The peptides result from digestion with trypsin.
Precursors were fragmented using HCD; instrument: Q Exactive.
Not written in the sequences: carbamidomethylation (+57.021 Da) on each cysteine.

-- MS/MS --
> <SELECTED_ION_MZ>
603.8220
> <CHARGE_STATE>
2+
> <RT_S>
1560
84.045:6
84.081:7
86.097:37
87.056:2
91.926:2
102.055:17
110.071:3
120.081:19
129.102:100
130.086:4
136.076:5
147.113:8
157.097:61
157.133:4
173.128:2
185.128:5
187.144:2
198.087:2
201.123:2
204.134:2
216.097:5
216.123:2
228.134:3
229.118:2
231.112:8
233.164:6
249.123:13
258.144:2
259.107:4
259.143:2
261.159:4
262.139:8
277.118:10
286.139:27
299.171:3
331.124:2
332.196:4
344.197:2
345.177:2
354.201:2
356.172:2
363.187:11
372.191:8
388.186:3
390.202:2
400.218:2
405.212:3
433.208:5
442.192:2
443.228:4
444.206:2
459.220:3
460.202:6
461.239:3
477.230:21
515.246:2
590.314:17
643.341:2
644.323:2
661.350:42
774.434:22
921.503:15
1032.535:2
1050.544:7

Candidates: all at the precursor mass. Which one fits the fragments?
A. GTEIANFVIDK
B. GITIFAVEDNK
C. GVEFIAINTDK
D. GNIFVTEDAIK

Choice C, GVEFIAINTDK. Matched b and y ions per candidate: 2 for A, 2 for B, 12 for C and 1 for D.

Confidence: very strong
Marked peaks:
mz,ion
147.113,y1
262.139,y2
363.187,y3
477.230,y4
590.314,y5
661.350,y6
774.434,y7
921.503,y8
1050.544,y9
157.097,b2
286.139,b3
433.208,b4
130.086,y1-NH3
345.177,y3-H2O
459.220,y4-H2O
460.202,y4-NH3
643.341,y6-H2O
644.323,y6-NH3
1032.535,y9-H2O
129.102,a2
258.144,a3
405.212,a4
157.133,internal IA-CO
185.128,internal IA
198.087,internal NT-H2O
201.123,internal VE-CO
216.097,internal NT
228.134,internal IN
229.118,internal VE
233.164,internal FI-CO
249.123,internal EF-CO
259.107,internal EF-H2O
261.159,internal FI
277.118,internal EF
299.171,internal AIN
331.124,internal NTD
332.196,internal FIA
372.191,internal EFI-H2O
390.202,internal EFI
400.218,internal AINT
444.206,internal INTD
461.239,internal EFIA
84.045,immonium E-H2O
84.081,immonium K-NH3
86.097,immonium L/I
87.056,immonium N
102.055,immonium E
120.081,immonium F